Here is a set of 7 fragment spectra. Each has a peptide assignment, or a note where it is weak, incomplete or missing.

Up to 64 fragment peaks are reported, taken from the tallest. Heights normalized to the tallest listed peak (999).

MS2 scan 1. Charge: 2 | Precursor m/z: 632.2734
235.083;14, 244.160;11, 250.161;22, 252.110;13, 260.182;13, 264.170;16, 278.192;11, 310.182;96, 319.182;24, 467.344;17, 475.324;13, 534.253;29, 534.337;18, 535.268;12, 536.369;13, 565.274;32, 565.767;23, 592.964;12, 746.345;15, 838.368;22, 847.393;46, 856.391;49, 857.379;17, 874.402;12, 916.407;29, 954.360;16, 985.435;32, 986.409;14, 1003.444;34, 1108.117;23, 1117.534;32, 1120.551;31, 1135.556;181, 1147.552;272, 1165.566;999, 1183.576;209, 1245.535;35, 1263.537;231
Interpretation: R[Label:13C(6)]SS[Phospho]TGSYEER[Label:13C(6)] [0.85]
PTMs: a heavy SILAC label on R1, phosphorylation on S3 and a heavy SILAC label on R10
Cleavages seen: 4 of 9
Peaks accounted for:
b2	250.161
y2	310.182
b3-H3PO4	319.182
y6	746.345
y7	847.393
b8-H3PO4	856.391
y8-H3PO4	916.407
b8	954.360
b9-H3PO4	985.435
y9-H3PO4	1003.444
precursor	1263.537

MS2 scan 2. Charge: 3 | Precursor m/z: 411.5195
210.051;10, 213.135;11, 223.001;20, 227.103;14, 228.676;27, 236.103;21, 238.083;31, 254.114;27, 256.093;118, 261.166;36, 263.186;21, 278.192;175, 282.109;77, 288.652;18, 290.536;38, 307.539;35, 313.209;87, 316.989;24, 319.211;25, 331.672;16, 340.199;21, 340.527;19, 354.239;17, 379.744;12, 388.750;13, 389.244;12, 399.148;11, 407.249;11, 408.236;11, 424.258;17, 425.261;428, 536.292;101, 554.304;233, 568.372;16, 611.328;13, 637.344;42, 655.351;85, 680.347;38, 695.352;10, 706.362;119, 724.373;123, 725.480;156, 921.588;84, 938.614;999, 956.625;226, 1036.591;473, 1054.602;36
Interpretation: S[Phospho]PSMLTGNSPR[Label:13C(6)] [0.40] / SPS[Phospho]MLTGNSPR[Label:13C(6)] [0.10]
Peaks accounted for under the best match:
b3-H3PO4	254.114
y2-NH3	261.166
y2	278.192
y5	536.292
y6	637.344

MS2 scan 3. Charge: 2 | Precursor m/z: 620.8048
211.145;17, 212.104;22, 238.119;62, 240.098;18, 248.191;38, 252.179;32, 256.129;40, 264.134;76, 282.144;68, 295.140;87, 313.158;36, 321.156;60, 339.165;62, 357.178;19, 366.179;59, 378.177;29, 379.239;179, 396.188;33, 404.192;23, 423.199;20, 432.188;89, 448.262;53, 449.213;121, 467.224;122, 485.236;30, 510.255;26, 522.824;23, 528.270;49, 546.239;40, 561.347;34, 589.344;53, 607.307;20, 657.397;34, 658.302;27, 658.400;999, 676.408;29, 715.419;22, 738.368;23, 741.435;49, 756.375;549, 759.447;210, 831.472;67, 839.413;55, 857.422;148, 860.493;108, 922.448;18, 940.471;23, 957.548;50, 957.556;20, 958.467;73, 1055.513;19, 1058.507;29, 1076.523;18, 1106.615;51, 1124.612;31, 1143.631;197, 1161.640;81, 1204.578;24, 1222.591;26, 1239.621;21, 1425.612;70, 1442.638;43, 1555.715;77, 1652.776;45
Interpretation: AGGPTTPLS[Phospho]PTR[Label:13C(6)] [0.99]
PTMs: phosphorylation on S9 and a heavy SILAC label on R12
Cleavages seen: 6 of 11
Peaks accounted for:
internal-PL	211.145
internal-GGP	212.104
internal-GPT-H2O	238.119
internal-GPT	256.129
internal-GPTT	357.178
b5-H2O	366.179
y3	379.239
y4-H3PO4	448.262
b6-H2O	467.224
b6	485.236
y9++	528.270
y4	546.239
y5-H3PO4	561.347
y6-H3PO4	658.400
y6-H2O	738.368
y6	756.375
y7-H3PO4	759.447
y7-H2O	839.413
y7	857.422
y8-H3PO4	860.493
y9-H3PO4	957.548
y8	958.467
y9	1055.513

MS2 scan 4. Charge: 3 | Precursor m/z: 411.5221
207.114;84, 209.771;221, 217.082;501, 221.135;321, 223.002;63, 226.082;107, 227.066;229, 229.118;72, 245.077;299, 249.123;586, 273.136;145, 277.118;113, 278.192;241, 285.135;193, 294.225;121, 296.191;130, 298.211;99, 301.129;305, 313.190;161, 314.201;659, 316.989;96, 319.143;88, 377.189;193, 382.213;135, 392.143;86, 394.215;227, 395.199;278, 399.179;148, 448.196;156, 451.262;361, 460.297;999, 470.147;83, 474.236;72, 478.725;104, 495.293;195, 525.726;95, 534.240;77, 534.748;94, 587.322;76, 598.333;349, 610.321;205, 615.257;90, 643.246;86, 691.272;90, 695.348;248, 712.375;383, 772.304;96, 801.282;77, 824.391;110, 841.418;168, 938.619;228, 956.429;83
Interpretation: FEDENFHYK[Label:2H(4)] [0.99]
PTMs: a SILAC label on K9
Cleavages seen: 6 of 8
Peaks accounted for:
a2	249.123
b2	277.118
y2-H2O	296.191
y2	314.201
b3	392.143
internal-NFH	399.179
internal-FHY	448.196
y3	451.262
y7++	478.725
y8-H2O++	534.240
y4	598.333
y5-NH3	695.348
y5	712.375
y6-NH3	824.391
y6	841.418
y7	956.429

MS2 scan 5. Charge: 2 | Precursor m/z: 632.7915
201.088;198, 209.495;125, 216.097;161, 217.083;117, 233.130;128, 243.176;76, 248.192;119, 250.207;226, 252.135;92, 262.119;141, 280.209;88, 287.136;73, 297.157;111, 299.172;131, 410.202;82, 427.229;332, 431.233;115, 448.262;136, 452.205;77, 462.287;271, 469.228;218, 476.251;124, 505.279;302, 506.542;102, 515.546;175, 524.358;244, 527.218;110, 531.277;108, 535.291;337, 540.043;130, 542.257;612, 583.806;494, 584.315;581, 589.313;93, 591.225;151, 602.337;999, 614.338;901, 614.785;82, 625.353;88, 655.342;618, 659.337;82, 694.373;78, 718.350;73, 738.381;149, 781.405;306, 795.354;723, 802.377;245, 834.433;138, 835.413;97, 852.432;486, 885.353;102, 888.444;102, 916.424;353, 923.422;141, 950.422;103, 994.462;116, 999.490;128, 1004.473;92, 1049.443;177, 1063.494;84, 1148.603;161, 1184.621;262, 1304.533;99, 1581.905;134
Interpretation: VSQAS[Phospho]SYPDVK[Label:2H(4)] [0.65] / VSQASS[Phospho]YPDVK[Label:2H(4)] [0.35]
Peaks accounted for under the best match:
y2	250.207
internal-SQA	287.136
b3-H2O	297.157
y4	462.287
b6-H3PO4	542.257
precursor-H3PO4++	583.806
y5	625.353
y6-H2O	694.373
y7-H3PO4	781.405
b8-H3PO4	802.377
y8-H3PO4	852.432
y8	950.422

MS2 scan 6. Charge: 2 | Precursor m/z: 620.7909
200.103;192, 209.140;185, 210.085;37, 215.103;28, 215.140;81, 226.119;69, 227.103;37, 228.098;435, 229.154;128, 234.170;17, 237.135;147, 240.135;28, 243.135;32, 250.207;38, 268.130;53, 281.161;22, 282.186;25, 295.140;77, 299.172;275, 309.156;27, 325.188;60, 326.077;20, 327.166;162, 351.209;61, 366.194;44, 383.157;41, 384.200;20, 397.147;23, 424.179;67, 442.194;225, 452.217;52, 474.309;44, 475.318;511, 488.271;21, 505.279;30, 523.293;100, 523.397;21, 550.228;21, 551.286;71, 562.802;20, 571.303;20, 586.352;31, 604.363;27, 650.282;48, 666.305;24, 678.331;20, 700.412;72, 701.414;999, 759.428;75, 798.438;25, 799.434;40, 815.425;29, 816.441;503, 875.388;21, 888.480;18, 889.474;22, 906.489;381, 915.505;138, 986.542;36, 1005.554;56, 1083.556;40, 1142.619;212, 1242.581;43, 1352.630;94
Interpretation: SS[Phospho]AVDPEPQVK[Label:2H(4)] [0.55] / S[Phospho]SAVDPEPQVK[Label:2H(4)] [0.45]
Peaks accounted for under the best match:
internal-VD	215.103
internal-PQ	226.119
internal-PE	227.103
b3-H3PO4	228.098
y2	250.207
internal-PQV	325.188
b3	326.077
b4-H3PO4	327.166
y6++	351.209
b5-H3PO4	442.194
internal-PEPQ	452.217
y4	475.318
internal-PEPQV	551.286
y5-H2O	586.352
y5	604.363
y6	701.414
y7-H2O	798.438
y7	816.441
y8	915.505
y9	986.542

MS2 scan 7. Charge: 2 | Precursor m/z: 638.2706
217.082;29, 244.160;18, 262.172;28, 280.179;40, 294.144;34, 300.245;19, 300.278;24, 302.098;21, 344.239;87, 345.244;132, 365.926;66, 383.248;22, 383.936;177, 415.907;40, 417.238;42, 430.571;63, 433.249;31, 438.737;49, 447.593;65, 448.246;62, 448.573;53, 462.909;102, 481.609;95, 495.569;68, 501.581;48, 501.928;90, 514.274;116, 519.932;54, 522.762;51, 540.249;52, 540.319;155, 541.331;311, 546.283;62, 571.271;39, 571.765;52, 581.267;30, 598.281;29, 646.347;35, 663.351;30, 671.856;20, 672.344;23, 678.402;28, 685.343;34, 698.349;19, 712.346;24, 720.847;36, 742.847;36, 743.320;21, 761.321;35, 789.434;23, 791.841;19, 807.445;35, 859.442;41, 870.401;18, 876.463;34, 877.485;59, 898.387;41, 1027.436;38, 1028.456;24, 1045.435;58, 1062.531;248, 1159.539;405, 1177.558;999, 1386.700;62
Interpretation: DGES[Phospho]EK[Label:2H(4)]EHEK[Label:2H(4)] [0.90]
PTMs: phosphorylation on S4, a SILAC label on K6 and a SILAC label on K10
Cleavages seen: 6 of 9
Peaks accounted for:
y2-H2O	262.172
y2	280.179
b3	302.098
y3	417.238
y7-H3PO4++	438.737
y4	546.283
y5	678.402
b7-H3PO4	761.321
y6-H2O	789.434
y6	807.445
y7-H3PO4	876.463
b8-H3PO4	898.387
b9-H3PO4	1027.436
y9-H3PO4	1062.531

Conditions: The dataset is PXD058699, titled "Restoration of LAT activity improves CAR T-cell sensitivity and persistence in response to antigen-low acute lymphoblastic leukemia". The sample material stems from Homo sapiens. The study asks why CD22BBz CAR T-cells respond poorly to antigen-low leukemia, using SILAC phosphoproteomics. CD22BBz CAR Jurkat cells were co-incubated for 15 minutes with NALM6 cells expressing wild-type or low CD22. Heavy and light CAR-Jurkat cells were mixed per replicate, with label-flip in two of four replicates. The peptides come from proteins digested with trypsin. These spectra were measured on Q Exactive HF-X. Fragments with a clear isotope pattern were recalculated as singly charged ions.